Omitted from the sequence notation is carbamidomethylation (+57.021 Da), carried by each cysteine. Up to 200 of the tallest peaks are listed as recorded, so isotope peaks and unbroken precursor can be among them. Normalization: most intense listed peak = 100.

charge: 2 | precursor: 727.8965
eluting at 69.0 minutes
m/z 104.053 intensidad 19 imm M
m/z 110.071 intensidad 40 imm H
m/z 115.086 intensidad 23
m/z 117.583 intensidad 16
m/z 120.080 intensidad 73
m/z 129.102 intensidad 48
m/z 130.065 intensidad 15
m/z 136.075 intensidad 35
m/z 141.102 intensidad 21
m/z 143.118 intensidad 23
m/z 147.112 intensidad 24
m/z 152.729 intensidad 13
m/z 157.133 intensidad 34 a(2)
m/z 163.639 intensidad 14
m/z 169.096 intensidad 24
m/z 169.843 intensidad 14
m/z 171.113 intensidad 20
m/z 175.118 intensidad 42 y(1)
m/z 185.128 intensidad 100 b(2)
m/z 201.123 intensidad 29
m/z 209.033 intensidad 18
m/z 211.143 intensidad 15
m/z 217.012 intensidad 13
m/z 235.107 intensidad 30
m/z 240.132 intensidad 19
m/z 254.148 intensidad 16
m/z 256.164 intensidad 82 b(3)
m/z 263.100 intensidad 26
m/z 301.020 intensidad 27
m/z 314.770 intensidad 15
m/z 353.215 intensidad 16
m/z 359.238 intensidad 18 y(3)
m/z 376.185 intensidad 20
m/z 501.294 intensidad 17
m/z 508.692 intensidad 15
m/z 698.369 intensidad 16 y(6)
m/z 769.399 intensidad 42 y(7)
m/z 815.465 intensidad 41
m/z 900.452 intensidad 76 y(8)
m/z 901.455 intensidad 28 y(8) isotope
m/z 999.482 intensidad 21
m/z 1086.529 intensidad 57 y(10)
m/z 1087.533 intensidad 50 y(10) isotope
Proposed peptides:
  LAALSVMAAHMALR: 0.99
Modifications: none | Molecular formula: C63H111N19O16S2 | Precursor mass error: -7.8 ppm | Backbone bonds with an ion: 8 of 13 | Protein's organism: Nitrospira moscoviensis | Order not fixed by the main ion series: L1-A2, S5-V6, A9-M11, A12-L13

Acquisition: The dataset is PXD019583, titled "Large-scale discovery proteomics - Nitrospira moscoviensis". The sample is from Nitrospira moscoviensis. Recorded for this sample: run type: fraction series; strain: M-1; genome: NZ_CP011801.1; material: cells; medium: NOB mineral salts medium with nitrite; setting: membrane bioreactor, steady state; extract: soluble protein fraction, high pH reversed-phase fractionated; fraction: high pH fraction 8. Proteolysis was carried out with trypsin. Instrument | Q Exactive.